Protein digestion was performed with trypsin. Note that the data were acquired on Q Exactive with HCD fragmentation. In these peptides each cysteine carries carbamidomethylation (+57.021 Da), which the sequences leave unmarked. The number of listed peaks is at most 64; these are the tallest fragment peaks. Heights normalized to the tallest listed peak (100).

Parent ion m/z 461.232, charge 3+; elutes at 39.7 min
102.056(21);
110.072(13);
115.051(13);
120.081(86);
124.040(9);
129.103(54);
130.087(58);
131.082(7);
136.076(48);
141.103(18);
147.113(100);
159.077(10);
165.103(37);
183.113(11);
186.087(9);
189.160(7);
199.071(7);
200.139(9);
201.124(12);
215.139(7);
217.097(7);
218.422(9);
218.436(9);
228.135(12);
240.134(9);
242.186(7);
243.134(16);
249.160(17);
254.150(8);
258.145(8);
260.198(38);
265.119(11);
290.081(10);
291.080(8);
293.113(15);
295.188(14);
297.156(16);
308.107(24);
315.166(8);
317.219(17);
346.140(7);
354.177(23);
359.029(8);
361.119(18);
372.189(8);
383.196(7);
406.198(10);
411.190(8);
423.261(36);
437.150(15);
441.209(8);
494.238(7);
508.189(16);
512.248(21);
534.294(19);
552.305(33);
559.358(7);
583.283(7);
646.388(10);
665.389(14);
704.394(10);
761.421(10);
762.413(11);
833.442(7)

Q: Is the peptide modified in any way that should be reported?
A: Yep: a diglycine remnant of ubiquitin on K8.

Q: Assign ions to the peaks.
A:
m/z 147.113: y1
m/z 260.198: y2
m/z 317.219: y3
m/z 559.358: y4
m/z 646.388: y5
m/z 761.421: y6
m/z 308.107: b2
m/z 437.150: b3
m/z 508.189: b4
m/z 129.103: y1-18
m/z 130.087: y1-17
m/z 242.186: y2-18
m/z 361.119: int. CEA
m/z 102.056: imm E
m/z 120.081: imm F

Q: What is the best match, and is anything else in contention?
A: FCEALDSK[+114.0429]GIK
Estimated confidence: 0.99
Alternatives: none

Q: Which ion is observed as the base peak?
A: m/z: 147.113 | Ion: y1 | Description: the last residue (K), charge 1+